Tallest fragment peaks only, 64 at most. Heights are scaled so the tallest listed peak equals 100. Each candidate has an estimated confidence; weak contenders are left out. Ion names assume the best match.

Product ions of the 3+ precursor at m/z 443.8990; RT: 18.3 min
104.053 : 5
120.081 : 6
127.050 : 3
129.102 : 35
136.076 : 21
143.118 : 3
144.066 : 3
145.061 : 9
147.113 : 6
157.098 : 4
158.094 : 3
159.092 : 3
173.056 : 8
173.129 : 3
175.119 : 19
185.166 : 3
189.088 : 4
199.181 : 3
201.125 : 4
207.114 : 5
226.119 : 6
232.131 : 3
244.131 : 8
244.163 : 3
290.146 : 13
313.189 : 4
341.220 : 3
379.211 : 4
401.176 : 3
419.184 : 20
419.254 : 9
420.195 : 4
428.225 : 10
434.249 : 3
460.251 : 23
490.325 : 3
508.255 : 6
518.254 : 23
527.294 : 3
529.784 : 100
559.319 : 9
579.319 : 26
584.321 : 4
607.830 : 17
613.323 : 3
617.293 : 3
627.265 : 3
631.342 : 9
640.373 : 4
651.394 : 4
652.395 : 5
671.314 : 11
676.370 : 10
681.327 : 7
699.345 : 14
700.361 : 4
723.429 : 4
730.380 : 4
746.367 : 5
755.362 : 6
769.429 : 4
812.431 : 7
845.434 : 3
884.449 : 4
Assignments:
175.119 y1+ +R
290.146 y2+ +D
419.184 y3+ +E
518.254 y4+ +V
631.342 y5+ +I
746.367 y6+ +D
845.434 y7+ +V
529.784 y9++ +GR
579.319 y10++ +V
607.830 y11++ +G
173.056 b2+ +N[Deamidated]G
584.321 b6+
699.345 b7+ +D
812.431 b8+ +I
158.094 y1-NH3+
401.176 y3-H2O+
613.323 y5-H2O+
681.327 b7-H2O+
145.061 a2+
244.131 a3+
129.102 internal GV-CO
157.098 internal GV
428.225 internal GRVD
Proposed sequence: N[Deamidated]GVGRVDIVEDR
How sure: 99%
Alternative assignments: -
Mods: deamidation on N1; Molecular formula: C54H92N18O21; Calculated monoisotopic mass: 1328.6684 Da; Error: +5.1 ppm; Matched intensity: 61%; Backbone bonds with an ion: 10 of 11; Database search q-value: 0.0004; Protein match: Argininosuccinate synthase (argG, P61527); Location: 251-262; Stretches of unproven order: G4-R5

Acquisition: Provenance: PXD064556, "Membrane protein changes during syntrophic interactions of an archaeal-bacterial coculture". The study covers Nitratidesulfovibrio vulgaris str. Hildenborough and Methanococcus maripaludis S2. Digestion was done with trypsin. Spectra from Orbitrap Exploris 480, fragmentation method HCD.